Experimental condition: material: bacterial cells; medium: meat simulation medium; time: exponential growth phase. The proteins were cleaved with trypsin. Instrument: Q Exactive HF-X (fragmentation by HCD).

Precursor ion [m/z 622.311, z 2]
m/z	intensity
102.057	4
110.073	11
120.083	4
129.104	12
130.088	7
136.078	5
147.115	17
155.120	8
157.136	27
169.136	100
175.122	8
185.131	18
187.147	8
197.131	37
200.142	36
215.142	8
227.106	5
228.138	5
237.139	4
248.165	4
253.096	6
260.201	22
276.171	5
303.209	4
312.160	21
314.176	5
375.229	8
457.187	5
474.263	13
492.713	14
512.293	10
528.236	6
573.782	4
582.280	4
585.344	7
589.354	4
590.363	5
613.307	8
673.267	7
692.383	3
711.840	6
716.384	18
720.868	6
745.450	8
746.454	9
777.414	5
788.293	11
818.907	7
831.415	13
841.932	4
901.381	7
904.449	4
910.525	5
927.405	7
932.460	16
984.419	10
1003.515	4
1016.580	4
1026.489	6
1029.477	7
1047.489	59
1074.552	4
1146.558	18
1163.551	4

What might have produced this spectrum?
PVDTDGFHDLK - 0.99

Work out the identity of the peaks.
147.115 y1, 260.201 y2, 375.229 y3, 512.293 y4, 716.384 y6, 831.415 y7, 932.460 y8, 1047.489 y9, 1146.558 y10, 573.782 y10^2, 197.131 b2, 312.160 b3, 528.236 b5, 984.419 b9, 492.713 b9^2, 129.104 y1-H2O, 130.088 y1-NH3, 1029.477 y9-H2O, 169.136 a2, 613.307 precursor-H2O^2, 253.096 internal-HD, 457.187 internal-DGFH, 110.073 immonium H, 120.083 immonium F

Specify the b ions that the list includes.
b2, b3, b5 and b9.